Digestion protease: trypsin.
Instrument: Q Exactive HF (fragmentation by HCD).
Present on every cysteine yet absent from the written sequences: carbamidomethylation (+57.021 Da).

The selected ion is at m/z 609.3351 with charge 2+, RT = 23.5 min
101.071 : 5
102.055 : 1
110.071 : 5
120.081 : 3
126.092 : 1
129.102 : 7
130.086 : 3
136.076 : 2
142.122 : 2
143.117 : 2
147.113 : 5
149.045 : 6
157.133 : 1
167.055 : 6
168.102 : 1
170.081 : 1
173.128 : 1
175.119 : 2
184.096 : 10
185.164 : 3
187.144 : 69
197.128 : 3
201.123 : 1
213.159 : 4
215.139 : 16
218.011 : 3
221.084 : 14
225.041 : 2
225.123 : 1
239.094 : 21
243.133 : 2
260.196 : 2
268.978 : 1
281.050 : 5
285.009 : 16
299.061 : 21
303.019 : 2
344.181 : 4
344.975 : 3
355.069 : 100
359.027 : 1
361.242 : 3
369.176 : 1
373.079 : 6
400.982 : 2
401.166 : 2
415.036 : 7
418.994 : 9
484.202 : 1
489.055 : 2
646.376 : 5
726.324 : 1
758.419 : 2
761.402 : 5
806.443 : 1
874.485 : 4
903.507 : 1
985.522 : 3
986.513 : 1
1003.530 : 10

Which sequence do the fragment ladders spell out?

Neutral mass 1216.656 Da (precursor m/z 609.3351, 2+).

We read the y series from the C-terminus, starting from water plus a proton (19.018):
y1 147.113: +128.095 = K
y2 260.196: +113.083 = L/I
y3 361.242: +101.046 = T
y5 646.376: +285.134 = perhaps E + R, or V + W (order unknown)
y6 761.402: +115.026 = D
y7 874.485: +113.083 = L/I
y8 1003.530: +129.045 = E
The whole peptide (MH+) lies 214.13 above the last y ion, matching perhaps L/I + T (order unknown)

b ladder, read from the N-terminal end, beginning with a proton (1.007):
b2 215.139: +214.132 = perhaps L/I + T (order unknown)
b3 344.181: +129.042 = E

From these steps alone: {214.132}ELD{285.134}TLK. L stands for leucine or isoleucine, which have the same mass.

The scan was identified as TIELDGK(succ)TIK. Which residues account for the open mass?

214.132 = TI (calculated 214.132)
285.134 = GK(succ) (calculated 285.132)
Calculated mass 1216.655 Da; observed 1216.656 Da.

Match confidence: high
Fragment assignments: 187.144: a2; 215.139: b2; 1003.530: y8; 129.102: y1-H2O; 761.402: y6; 646.376: y5; 147.113: y1; 874.485: y7; 344.181: b3; 361.242: y3; 130.086: y1-NH3; 197.128: b2-H2O; 985.522: y8-H2O; 401.166: DGK(succ) internal; 260.196: y2; 102.055: imm. E